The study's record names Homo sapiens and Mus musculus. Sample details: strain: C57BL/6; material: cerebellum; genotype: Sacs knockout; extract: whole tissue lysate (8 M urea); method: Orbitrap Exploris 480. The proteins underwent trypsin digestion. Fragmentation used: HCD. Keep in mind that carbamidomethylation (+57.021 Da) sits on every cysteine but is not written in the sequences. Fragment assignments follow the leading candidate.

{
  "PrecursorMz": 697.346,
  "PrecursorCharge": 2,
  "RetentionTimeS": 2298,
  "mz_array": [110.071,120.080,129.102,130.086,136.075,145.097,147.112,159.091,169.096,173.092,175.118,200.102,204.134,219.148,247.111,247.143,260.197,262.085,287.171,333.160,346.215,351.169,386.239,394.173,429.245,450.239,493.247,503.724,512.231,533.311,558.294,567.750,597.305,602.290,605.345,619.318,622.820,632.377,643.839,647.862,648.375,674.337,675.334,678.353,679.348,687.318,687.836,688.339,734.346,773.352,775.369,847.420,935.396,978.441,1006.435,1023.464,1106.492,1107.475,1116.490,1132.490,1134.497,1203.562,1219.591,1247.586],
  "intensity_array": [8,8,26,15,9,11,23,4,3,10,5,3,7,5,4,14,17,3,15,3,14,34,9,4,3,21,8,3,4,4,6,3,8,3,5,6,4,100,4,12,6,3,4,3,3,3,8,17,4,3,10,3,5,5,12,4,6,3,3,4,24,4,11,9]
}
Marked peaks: y1-H2O = 129.102, y1-NH3 = 130.086, a2 = 145.097, y1 = 147.112, W immonium = 159.091, b2 = 173.092, y2 = 260.197, b8++ = 503.724, b9++ = 567.750, y5-NH3 = 602.290, y5 = 619.318, prec-H2O++ = 688.339, y6 = 734.346, b6 = 775.369, y7 = 847.420, b7 = 935.396, a8 = 978.441, b8 = 1006.435, a9 = 1106.492, b9-H2O = 1116.490, b9 = 1134.497, b10 = 1247.586
Proposed sequence: TAW[Dioxidation]RLDCAQLK (prob. 85%)
Formula: C59H96N18O19S; Matched intensity: 36%; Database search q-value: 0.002